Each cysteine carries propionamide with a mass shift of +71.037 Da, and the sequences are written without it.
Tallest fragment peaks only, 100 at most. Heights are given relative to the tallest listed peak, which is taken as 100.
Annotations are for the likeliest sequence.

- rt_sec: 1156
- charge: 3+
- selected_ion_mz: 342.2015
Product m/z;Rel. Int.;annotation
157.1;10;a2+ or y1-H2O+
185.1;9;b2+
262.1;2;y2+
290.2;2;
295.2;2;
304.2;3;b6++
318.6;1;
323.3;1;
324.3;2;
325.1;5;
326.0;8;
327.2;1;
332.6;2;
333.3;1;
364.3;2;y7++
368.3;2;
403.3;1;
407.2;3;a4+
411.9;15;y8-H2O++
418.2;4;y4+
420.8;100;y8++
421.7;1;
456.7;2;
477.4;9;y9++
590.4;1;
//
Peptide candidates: {"ALLHATGVSR": 0.99}
PTMs: none; Calculated mass: 1023.5825 Da; Explained intensity: 83%; Cleavages seen: 5 of 9; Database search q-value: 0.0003; Precursor neutral mass: 1023.583 Da; Residues whose order the peaks leave open: H4-T6, G7-V8, S9-R10

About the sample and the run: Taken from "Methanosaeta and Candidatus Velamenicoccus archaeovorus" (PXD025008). Sample details: run type: fraction series; organism: Methanosaeta and Candidatus Velamenicoccus archaeovorus (enrichment culture); material: cells; medium: methanogenic medium with limonene as carbon source; extract: 10 000 S pellet (10kS cells); fraction: gel slice 10. Digestion: trypsin. Which instrument and fragmentation? LTQ Orbitrap Velos and CID. Expect fragment mass errors of up to 0.5 m/z.